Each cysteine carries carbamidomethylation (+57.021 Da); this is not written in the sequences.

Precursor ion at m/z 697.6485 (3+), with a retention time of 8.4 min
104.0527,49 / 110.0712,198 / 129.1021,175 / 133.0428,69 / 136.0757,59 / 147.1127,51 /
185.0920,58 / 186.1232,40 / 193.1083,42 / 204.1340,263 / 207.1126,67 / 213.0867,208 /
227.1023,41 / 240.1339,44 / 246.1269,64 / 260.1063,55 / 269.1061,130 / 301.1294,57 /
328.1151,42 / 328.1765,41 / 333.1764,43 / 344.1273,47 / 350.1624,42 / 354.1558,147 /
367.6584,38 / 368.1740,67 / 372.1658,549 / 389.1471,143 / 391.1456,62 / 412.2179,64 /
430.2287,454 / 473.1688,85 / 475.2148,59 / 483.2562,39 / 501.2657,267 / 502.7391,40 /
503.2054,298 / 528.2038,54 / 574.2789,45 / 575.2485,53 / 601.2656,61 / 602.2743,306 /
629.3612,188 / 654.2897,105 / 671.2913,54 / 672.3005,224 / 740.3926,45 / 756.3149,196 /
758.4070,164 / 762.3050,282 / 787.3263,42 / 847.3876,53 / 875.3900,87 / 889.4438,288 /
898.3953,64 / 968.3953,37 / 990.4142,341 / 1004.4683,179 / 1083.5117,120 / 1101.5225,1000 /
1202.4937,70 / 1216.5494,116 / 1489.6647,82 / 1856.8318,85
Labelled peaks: y10 = 1101.5225; b3 = 372.1658; y4 = 430.2287; b8 = 990.4142; b5 = 602.2743; b4 = 503.2054; y8 = 889.4438; b6 = 762.3050; y5 = 501.2657; y2 = 204.1340; internal PDMEKA = 672.3005; internal DP = 213.0867; imm H = 110.0712; y6 = 629.3612; y9 = 1004.4683; y1-H2O = 129.1021; y7 = 758.4070; b3-H2O = 354.1558; internal CLD = 389.1471; internal HM = 269.1061; y10-H2O = 1083.5117; y11 = 1216.5494; b7 = 875.3900; internal PDME = 473.1688; y16 = 1856.8318; y13 = 1489.6647; b10 = 1202.4937; imm C(cam) = 133.0428; internal HMV = 368.1740; a2 = 207.1126; y4-H2O = 412.2179; internal MVC = 391.1456; internal PDMEK = 601.2656; a4 = 475.2148; imm Y = 136.0757; internal DP-CO = 185.0920; internal YH = 301.1294; internal VC = 260.1063; internal HMVC = 528.2038; y1 = 147.1127; imm M = 104.0527; internal PDM = 344.1273; a5 = 574.2789; y7-H2O = 740.3926; y3 = 333.1764; internal DPD = 328.1151; b13-NH3^2+ = 787.3263; internal PE = 227.1023; y2-H2O = 186.1232; y9^2+ = 502.7391; y5-H2O = 483.2562
Proposed peptide: AYHMVCLDPDMEKAPEGK (confidence 0.99)
PTMs: only the fixed ones; Precursor error: -1.6 ppm; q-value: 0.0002; Measured neutral mass: 2089.924 Da

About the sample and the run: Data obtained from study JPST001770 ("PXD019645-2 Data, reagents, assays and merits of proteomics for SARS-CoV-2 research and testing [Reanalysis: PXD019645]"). Proteins were digested with trypsin. Mass spectrometer: Orbitrap Fusion Lumos.